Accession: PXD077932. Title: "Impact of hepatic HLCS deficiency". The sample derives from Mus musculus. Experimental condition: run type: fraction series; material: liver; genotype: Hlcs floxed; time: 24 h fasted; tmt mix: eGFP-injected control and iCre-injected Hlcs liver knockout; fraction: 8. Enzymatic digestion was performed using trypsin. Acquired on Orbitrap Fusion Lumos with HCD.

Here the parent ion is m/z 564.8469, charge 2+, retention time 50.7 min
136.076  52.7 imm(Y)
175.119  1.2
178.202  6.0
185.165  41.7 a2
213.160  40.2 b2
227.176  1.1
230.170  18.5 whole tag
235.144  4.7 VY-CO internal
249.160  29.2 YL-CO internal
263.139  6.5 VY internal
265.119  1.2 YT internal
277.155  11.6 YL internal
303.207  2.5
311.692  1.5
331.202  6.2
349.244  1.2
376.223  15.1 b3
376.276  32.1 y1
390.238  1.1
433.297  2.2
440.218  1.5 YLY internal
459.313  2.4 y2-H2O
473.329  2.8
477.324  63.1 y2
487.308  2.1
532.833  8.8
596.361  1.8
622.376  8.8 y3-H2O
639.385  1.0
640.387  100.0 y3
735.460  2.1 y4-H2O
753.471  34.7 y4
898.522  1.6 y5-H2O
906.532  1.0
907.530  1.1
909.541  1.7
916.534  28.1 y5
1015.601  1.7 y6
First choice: IVYLYTK[+229.1629]
Confidence: firm, 99%
Mods: a TMT 6/10/11-plex tag on K7; Chemical formula: C53[13C]4H90N9[15N]O13; Error: -0.1 ppm; Matched intensity: 92%; Bonds covered: 6 of 6; Source protein: Large ribosomal subunit protein eL34 (Rpl34, Q9D1R9); Species: Mus musculus; Measured neutral mass: 1127.679 Da; Order not shown by the fragments: none